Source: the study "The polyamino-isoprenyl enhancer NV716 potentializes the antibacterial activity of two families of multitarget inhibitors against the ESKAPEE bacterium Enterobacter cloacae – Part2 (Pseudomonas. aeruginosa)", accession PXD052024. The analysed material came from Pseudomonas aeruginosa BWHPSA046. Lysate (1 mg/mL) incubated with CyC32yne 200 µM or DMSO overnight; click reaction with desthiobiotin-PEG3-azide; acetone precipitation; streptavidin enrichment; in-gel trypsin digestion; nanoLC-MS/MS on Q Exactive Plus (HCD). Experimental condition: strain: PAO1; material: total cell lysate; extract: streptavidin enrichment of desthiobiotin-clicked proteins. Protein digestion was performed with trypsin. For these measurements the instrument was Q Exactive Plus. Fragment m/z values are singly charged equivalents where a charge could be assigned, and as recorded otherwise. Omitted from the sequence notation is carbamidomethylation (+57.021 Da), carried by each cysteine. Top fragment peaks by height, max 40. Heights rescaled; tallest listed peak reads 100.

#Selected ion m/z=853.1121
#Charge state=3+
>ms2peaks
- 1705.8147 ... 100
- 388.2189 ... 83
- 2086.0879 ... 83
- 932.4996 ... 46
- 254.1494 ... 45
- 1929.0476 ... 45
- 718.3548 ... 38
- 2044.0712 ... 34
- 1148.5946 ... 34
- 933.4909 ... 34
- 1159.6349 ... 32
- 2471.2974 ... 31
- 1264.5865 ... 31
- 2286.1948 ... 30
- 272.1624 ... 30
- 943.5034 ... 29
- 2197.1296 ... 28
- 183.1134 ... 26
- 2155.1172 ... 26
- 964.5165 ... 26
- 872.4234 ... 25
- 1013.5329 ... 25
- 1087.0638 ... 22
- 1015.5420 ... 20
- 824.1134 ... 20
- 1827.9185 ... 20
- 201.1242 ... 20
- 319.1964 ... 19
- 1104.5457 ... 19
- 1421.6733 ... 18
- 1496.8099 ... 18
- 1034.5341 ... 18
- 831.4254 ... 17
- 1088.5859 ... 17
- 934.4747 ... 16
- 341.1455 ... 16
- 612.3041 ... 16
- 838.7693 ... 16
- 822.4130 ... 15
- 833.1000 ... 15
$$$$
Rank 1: LSAAEGTPK(carb)YHSIAGVGSVEQITAK
Estimated probability: 40%
Alternatives: nothing close
Neutral mass: 2556.314 Da
Fragment ions:
  2086.09 y20
  932.50 y9
  254.15 b3-H2O
  1159.63 y12
  2286.19 y22
  272.16 b3
  2197.13 y21-H2O
  183.11 b2-H2O
  964.52 y18^2+
  201.12 b2
  319.20 y3
  1496.81 y15
  1034.53 y20-H2O^2+
  1088.59 y11
  612.30 b7-H2O